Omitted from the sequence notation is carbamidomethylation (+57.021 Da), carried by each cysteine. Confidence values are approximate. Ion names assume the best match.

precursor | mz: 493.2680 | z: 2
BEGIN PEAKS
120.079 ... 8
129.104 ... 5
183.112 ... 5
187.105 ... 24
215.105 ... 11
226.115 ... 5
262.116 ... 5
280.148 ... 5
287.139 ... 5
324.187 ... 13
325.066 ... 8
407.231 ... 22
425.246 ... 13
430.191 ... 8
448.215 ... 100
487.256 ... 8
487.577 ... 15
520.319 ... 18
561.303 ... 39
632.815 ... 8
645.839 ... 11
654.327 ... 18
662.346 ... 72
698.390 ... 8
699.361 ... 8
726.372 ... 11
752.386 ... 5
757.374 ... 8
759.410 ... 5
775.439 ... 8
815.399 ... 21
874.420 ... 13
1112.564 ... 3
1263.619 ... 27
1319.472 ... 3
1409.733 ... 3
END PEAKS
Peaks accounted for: 183.112 a2+ | 287.139 y2-NH3+ | 324.187 b3+ | 407.231 b4-H2O+ | 425.246 b4+ | 448.215 y4+ | 520.319 b5-H2O+ | 561.303 y5+ | 662.346 y6+ | 775.439 y7+
Peptide call: [Gln->pyro-Glu]-QVITLGSER 99%
PTMs: cyclisation to pyroglutamate on the N-terminus; Elemental formula: C42H72N12O15; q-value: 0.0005; Observed mass: 984.521 Da; Order not shown by the fragments: Q1-V2, G6-R9

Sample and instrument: organism=Sus scrofa domesticus. The sample: material: spermatozoa. The proteins underwent trypsin digestion. Note that the instrument was TripleTOF 5600.